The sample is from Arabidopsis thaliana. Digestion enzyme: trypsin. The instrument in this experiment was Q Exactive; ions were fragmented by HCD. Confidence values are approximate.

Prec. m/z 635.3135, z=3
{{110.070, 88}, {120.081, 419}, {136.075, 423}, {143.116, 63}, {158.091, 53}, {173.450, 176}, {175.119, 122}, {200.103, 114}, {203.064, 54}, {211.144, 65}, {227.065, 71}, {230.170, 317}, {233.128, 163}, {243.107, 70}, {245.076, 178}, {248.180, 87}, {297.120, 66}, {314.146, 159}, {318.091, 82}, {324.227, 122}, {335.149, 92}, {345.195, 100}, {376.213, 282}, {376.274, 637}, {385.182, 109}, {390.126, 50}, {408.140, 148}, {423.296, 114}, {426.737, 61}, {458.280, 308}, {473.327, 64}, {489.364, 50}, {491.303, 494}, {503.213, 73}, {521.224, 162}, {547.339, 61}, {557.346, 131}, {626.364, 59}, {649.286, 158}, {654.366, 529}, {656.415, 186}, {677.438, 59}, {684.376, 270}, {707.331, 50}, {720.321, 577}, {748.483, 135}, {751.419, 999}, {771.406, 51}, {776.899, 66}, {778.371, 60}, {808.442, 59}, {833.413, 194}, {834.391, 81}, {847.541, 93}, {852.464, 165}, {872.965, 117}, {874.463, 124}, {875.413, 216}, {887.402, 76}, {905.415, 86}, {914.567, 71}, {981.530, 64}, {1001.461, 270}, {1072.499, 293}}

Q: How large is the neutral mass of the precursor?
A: M = (m/z − 1.00728) × 3 = 1902.919 Da.

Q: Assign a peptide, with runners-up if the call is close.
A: EDYLAQNAFTPYDK[TMT6plex] (confident)

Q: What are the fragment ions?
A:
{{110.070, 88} [n/a], {120.081, 419} [immonium F], {136.075, 423} [immonium Y], {143.116, 63} [n/a], {158.091, 53} [n/a], {173.450, 176} [n/a], {175.119, 122} [n/a], {200.103, 114} [AQ internal], {203.064, 54} [n/a], {211.144, 65} [n/a], {227.065, 71} [b2-H2O], {230.170, 317} [tag ion], {233.128, 163} [n/a], {243.107, 70} [QN internal], {245.076, 178} [b2], {248.180, 87} [n/a], {297.120, 66} [n/a], {314.146, 159} [AQN internal], {318.091, 82} [n/a], {324.227, 122} [n/a], {335.149, 92} [n/a], {345.195, 100} [n/a], {376.213, 282} [y4(2+)], {376.274, 637} [y1], {385.182, 109} [AQNA internal], {390.126, 50} [b3-H2O], {408.140, 148} [b3], {423.296, 114} [n/a], {426.737, 61} [y5(2+)], {458.280, 308} [n/a], {473.327, 64} [n/a], {489.364, 50} [n/a], {491.303, 494} [y2], {503.213, 73} [b4-H2O], {521.224, 162} [b4], {547.339, 61} [n/a], {557.346, 131} [n/a], {626.364, 59} [n/a], {649.286, 158} [n/a], {654.366, 529} [y3], {656.415, 186} [n/a], {677.438, 59} [n/a], {684.376, 270} [n/a], {707.331, 50} [n/a], {720.321, 577} [b6], {748.483, 135} [n/a], {751.419, 999} [y4], {771.406, 51} [n/a], {776.899, 66} [n/a], {778.371, 60} [n/a], {808.442, 59} [n/a], {833.413, 194} [n/a], {834.391, 81} [n/a], {847.541, 93} [n/a], {852.464, 165} [y5], {872.965, 117} [n/a], {874.463, 124} [n/a], {875.413, 216} [n/a], {887.402, 76} [n/a], {905.415, 86} [n/a], {914.567, 71} [n/a], {981.530, 64} [y6-H2O], {1001.461, 270} [n/a], {1072.499, 293} [n/a]}

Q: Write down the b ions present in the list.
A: b2, b3, b4 and b6.

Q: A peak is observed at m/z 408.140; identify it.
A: m/z 408.140 is identified as b3, representing the first 3 residues (EDY), charge 1+.